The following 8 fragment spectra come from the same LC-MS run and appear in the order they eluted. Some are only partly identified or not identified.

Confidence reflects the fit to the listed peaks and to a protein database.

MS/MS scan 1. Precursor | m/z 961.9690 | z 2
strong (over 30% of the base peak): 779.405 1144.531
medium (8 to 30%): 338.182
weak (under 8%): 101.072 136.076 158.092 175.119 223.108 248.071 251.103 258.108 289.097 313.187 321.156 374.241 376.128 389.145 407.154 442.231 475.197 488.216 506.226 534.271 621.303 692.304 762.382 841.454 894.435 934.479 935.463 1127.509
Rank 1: QKPDGVFQEDGPVIHQE, about even
Neutral mass: 1921.923 Da
Peak annotations:
779.405 → y7
894.435 → y8
1144.531 → b10
258.108 → y2-H2O
762.382 → y7-NH3
1127.509 → b10-NH3
101.072 → a1

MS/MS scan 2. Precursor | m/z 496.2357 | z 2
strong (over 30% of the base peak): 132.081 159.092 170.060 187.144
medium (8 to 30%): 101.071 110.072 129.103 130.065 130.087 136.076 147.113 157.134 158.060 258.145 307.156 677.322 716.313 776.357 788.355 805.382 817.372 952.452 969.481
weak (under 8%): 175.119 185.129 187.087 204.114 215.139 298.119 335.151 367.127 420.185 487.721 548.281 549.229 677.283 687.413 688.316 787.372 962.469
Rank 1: WQELHEK with a sodium ion in place of a proton (+21.982 Da); the site is not settled, highly likely
Neutral mass: 990.457 Da
Peak annotations:
147.113 → y1
677.322 → y5
805.382 → y6
716.313 → b5
129.103 → y1-H2O
130.087 → y1-NH3
258.145 → y2-H2O
787.372 → y6-H2O
788.355 → y6-NH3
298.119 → b2-NH3
688.316 → a5
487.721 → precursor-NH3++
101.071 → imm. Q
110.072 → imm. H
159.092 → imm. W

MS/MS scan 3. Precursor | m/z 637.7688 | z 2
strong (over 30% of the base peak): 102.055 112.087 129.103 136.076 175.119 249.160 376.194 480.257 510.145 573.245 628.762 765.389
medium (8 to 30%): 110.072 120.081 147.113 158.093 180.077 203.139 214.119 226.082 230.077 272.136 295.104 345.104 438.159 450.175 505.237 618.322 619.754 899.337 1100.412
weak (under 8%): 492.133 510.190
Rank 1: ENEDFLESNR with a sodium ion in place of a proton (+21.982 Da) (unlocalised), highly likely
Neutral mass: 1273.523 Da
Peak annotations:
175.119 → y1
376.194 → y3
505.237 → y4
618.322 → y5
765.389 → y6
510.145 → b4
899.337 → b7
1100.412 → b9
158.093 → y1-NH3
272.136 → y2-NH3
492.133 → b4-H2O
628.762 → precursor-H2O++
102.055 → imm. E
112.087 → imm. R-NH3
120.081 → imm. F

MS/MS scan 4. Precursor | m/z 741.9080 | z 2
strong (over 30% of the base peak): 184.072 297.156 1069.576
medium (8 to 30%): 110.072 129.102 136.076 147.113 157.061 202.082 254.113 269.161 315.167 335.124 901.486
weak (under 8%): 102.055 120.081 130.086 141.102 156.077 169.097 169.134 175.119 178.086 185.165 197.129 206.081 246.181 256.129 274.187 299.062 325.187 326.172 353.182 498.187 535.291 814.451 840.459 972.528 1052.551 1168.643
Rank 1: (+57.02)-GSLVPASAANLQAAR, more likely than not
Neutral mass: 1481.801 Da
Peak annotations:
175.119 → y1
814.451 → y8
901.486 → y9
972.528 → y10
1069.576 → y11
535.291 → y11++
1168.643 → y12
202.082 → b2
315.167 → b3
1052.551 → y11-NH3
184.072 → b2-H2O
297.156 → b3-H2O
141.102 → int PA-CO
169.097 → int PA
169.134 → int VP-CO
197.129 → int VP
256.129 → int PAS

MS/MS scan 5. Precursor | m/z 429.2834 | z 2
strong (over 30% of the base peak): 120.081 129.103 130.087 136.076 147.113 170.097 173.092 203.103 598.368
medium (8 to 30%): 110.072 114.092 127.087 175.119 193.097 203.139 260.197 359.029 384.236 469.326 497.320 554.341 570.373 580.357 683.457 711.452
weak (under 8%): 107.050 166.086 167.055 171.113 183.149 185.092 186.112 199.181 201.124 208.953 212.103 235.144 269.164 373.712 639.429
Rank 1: (+57.02)-RGILTLK, about even
Neutral mass: 856.552 Da
Peak annotations:
147.113 → y1
260.197 → y2
384.236 → b3
497.320 → b4
598.368 → b5
711.452 → b6
129.103 → y1-H2O
130.087 → y1-NH3
580.357 → b5-H2O
469.326 → a4
570.373 → a5
683.457 → a6

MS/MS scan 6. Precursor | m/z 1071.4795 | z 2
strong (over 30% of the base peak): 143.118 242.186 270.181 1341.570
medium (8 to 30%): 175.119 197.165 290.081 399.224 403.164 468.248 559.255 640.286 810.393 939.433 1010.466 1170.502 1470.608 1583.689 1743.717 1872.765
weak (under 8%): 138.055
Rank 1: (+57.02)-LVEC(+57.02)LEGNC(+57.02)AEGLGMNYR, more likely than not
Neutral mass: 2140.944 Da
Peak annotations:
175.119 → y1
640.286 → y5
810.393 → y7
939.433 → y8
1010.466 → y9
1170.502 → y10
1341.570 → y12
1470.608 → y13
1583.689 → y14
1743.717 → y15
1872.765 → y16
270.181 → b2
399.224 → b3
559.255 → b4
143.118 → a1
242.186 → a2
290.081 → int EC(+57.02)
403.164 → int EC(+57.02)L

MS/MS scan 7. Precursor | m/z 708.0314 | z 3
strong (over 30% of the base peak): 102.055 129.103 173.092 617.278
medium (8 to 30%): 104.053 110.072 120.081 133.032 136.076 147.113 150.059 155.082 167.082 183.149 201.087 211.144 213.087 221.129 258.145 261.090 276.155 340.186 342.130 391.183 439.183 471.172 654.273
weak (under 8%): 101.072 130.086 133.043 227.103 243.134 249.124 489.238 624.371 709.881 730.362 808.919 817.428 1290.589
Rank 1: DGLKPIIDKPPEDSQPLEM, about even
Neutral mass: 2121.072 Da
Peak annotations:
150.059 → y1
489.238 → y4
624.371 → b6
709.881 → b13++
817.428 → b15++
261.090 → y2-H2O
808.919 → b15-NH3++
258.145 → a3
101.072 → imm. Q
102.055 → imm. E
104.053 → imm. M

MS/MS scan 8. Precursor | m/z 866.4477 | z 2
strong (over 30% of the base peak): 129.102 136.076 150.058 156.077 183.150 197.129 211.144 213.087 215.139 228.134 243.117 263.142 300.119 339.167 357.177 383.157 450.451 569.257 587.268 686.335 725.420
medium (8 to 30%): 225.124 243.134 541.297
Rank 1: EINLAPDSTSVVVSGLM, highly likely
Formula: C74H126N18O27S; Calculated mass: 1730.8761 Da; Mass error: +2.8 ppm; Cleavages seen: 5 of 16; Neutral mass: 1730.881 Da
Peak annotations:
150.058 → y1
263.142 → y2
243.134 → b2
357.177 → b3
541.297 → b5
225.124 → b2-H2O
339.167 → b3-H2O
215.139 → a2
300.119 → int PDS
587.268 → int PDSTSV

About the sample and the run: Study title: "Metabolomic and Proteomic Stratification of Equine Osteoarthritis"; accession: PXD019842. Origin (species): Equus caballus. Sample details: material: synovial fluid; extract: ProteoMiner depleted. Enzymatic digestion was performed using trypsin. These spectra were measured on Q Exactive.